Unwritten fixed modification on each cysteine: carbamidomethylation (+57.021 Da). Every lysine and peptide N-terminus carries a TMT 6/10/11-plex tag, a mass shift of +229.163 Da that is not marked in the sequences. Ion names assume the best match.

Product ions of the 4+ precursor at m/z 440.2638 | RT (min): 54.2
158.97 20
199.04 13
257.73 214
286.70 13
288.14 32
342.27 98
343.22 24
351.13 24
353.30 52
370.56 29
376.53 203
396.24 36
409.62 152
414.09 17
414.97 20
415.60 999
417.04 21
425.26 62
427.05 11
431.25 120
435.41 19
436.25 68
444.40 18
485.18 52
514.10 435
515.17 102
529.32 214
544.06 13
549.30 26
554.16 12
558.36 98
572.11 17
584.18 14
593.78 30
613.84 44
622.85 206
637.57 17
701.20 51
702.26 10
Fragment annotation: 158.97 [Imm-W], 257.73 [y4++], 288.14 [y2], 342.27 [b5-H2O++], 351.13 [b5++], 417.04 [y3], 436.25 [y5++], 485.18 [b3], 514.10 [y4], 515.17 [y4 isotope], 529.32 [y6++], 593.78 [y7++], 613.84 [b7-H2O++], 622.85 [b7++], 701.20 [b5], 702.26 [b5 isotope]
Top candidate: ALASEWKPEIR
P(correct): 0.99
Modified residues: only the fixed ones
Formula: C75[13C]8H134N18[15N]2O21
Theoretical neutral mass: 1757.0241 Da
Mass error: +1.1 ppm
Explained intensity: 45%
Backbone bonds with an ion: 7 of 10
From protein: Neural cell adhesion molecule 1 (Ncam1, P13595)
Protein positions: 641-651
Protein's organism: Mus musculus
Neutral mass: 1757.026 Da
Residues whose order the peaks leave open: A1-A3, I10-R11

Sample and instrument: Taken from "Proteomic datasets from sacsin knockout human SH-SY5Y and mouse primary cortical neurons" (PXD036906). Species of origin: Mus musculus. The protease used was trypsin. Frag. method: CID. Fragments were measured at unit resolution, so match them within 0.5 m/z.